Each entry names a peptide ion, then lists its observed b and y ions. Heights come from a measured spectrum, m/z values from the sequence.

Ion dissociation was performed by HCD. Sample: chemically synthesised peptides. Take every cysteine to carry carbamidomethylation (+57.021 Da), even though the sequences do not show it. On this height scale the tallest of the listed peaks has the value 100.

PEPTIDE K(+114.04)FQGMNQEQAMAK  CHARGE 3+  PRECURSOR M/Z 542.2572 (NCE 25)
147.1128 25 y1
218.1499 39 y2
288.1505 4 b4²⁺
339.1680 2 y6²⁺
349.1904 26 y3
353.6707 3 b5²⁺
390.2136 25 b2
403.1973 11 y7²⁺
410.6922 20 b6²⁺
420.2275 44 y4
460.2187 24 y8²⁺
474.7214 24 b7²⁺
518.2722 39 b3
539.2427 9 b8²⁺
548.2861 86 y5
554.2497 4 y10²⁺
575.2936 78 b4
603.2720 4 b9²⁺
618.2790 6 y11²⁺
638.7906 8 b10²⁺
677.3287 100 y6
706.3341 78 b5
805.3873 40 y7
820.3770 27 b6
919.4302 42 y8
948.4356 7 b7
1077.4781 4 b8

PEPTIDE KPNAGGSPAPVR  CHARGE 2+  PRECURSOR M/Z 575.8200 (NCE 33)
175.1190 34 y1
226.1550 31 b2
340.1979 8 b3
371.2401 14 y3
411.2350 10 b4
511.7725 100 y11²⁺
539.3300 51 y5
612.3100 13 b7
626.3621 13 y6
683.3835 24 y7
740.4050 80 y8
780.3999 15 b9
811.4421 74 y9
925.4850 71 y10
1022.5378 82 y11

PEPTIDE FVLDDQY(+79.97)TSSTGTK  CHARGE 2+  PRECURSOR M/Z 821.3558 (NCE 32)
147.1128 7 y1
247.1441 100 b2
305.1819 19 y3
360.2282 6 b3
406.2296 20 y4
475.2551 9 b4
493.2617 22 y5
526.7184 6 y9²⁺
580.2937 31 y6
584.2319 9 y10²⁺
590.2820 2 b5
641.7454 3 y11²⁺
681.3414 49 y7
698.2874 11 y12²⁺
924.3710 50 y8
961.3703 2 b7
1052.4296 16 y9
1149.4500 7 b9
1167.4565 43 y10
1282.4835 73 y11
1395.5675 49 y12

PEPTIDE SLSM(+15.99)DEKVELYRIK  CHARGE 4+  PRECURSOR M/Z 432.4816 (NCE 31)
147.1128 100 y1
201.1234 54 b2
260.1969 5 y2
290.1843 6 y4²⁺
346.7263 15 y5²⁺
350.2220 2 y8³⁺
404.1813 3 b7²⁺
411.2476 10 y6²⁺
416.2980 11 y3
431.5785 2 y10³⁺
460.7818 12 y7²⁺
480.5903 11 y11³⁺
509.6010 50 y12³⁺
524.8293 18 y8²⁺
579.3613 41 y4
589.3506 19 y9²⁺
646.8641 58 y10²⁺
692.4454 28 y5
720.3818 12 y11²⁺
763.8978 11 y12²⁺
821.4880 29 y6
920.5564 14 y7
1048.6514 2 y8

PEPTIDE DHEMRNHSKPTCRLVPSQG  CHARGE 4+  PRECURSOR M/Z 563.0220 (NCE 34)
204.0979 9 y2
253.0931 38 b2
291.1299 2 y3
379.1736 3 b9³⁺
382.1357 11 b3
388.1827 8 y4
392.1638 2 b6²⁺
445.2071 2 b11³⁺
460.6932 10 b7²⁺
487.2511 2 y5
504.2092 16 b8²⁺
550.5843 21 b13³⁺
568.2567 48 b9²⁺
588.2790 23 b14³⁺
621.3018 100 b15³⁺
623.3174 2 y16³⁺
653.6527 13 b16³⁺
666.3317 3 y17³⁺
682.6634 45 b17³⁺
725.3496 3 b18³⁺
881.9149 3 b14²⁺
920.3792 6 b7
931.4490 5 b15²⁺
1007.4112 3 b8
1135.5061 3 b9

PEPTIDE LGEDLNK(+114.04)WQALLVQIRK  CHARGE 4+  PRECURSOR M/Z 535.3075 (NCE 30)
147.1128 37 y1
171.1128 60 b2
300.1554 14 b3
322.2161 33 y5²⁺
415.1823 24 b4
416.2980 21 y3
435.3002 35 y7²⁺
470.8188 66 y8²⁺
528.2664 17 b5
534.8480 75 y9²⁺
537.6545 20 y12³⁺
544.3566 83 y4
575.3492 17 y13³⁺
613.6915 31 y14³⁺
627.8877 75 y10²⁺
643.4250 100 y5
656.7057 19 y15³⁺
675.7128 83 y16³⁺
748.9567 40 y11²⁺
756.5090 82 y6
805.9781 70 y12²⁺
869.5931 38 y7
940.6302 41 y8

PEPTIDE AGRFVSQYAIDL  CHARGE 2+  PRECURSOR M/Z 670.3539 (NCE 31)
132.1019 10 y1
247.1288 53 y2
360.2129 8 y3
373.7008 12 b7²⁺
431.2500 2 y4
432.2354 4 b4
455.2325 35 b8²⁺
490.7511 19 b9²⁺
531.3038 15 b5
547.2931 2 b10²⁺
594.3134 2 y5
618.3358 6 b6
746.3944 43 b7
909.4577 36 b8
980.4948 100 b9
1093.5789 29 b10
1208.6058 11 b11

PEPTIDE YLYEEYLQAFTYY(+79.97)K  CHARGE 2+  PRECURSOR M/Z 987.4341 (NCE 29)
277.1547 100 b2
390.1425 53 y2
440.2180 19 b3
553.2058 39 y3
569.2606 20 b4
654.2535 60 y4
698.3032 29 b5
801.3219 63 y5
861.3665 21 b6
872.3590 85 y6
1000.4176 10 y7
1113.5016 67 y8
1276.5649 61 y9
1405.6075 33 y10
1534.6501 19 y11
1697.7135 28 y12